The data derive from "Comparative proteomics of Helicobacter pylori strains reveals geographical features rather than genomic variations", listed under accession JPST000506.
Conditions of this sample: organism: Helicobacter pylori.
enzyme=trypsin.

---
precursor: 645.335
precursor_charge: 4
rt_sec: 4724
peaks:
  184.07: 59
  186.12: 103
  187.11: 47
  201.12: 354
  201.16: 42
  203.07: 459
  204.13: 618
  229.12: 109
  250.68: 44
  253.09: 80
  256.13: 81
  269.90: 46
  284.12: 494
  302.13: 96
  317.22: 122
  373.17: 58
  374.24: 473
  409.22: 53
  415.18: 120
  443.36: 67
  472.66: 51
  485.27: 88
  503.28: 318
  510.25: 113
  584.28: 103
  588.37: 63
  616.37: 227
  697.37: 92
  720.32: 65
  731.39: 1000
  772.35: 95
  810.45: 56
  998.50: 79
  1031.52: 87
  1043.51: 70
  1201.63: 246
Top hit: DSVALDHFLIEHGINSVDIEGIGK
Certainty: secure, 99%
PTMs: none
Theoretical neutral mass: 2577.3075 Da
Matched intensity: 81%
Bonds covered: 11 of 23
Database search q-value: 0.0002
Organism: Helicobacter pylori
Order taken from the database: D1-S2, L5-L9, I10-H12, G13-V17, G23-K24
Fragment assignments: 731.39 = y7, 204.13 = y2, 284.12 = b3-18, 374.24 = y4, 203.07 = b2, 201.12 = int(LD-28), 503.28 = y5, 1201.63 = y12, 616.37 = y6, 317.22 = y3, 415.18 = int(DIEG), 229.12 = int(LD), 186.12 = y2-18, 302.13 = b3, 485.27 = y5-18, 253.09 = int(DH), 998.50 = b9, 373.17 = b4, 187.11 = y2-17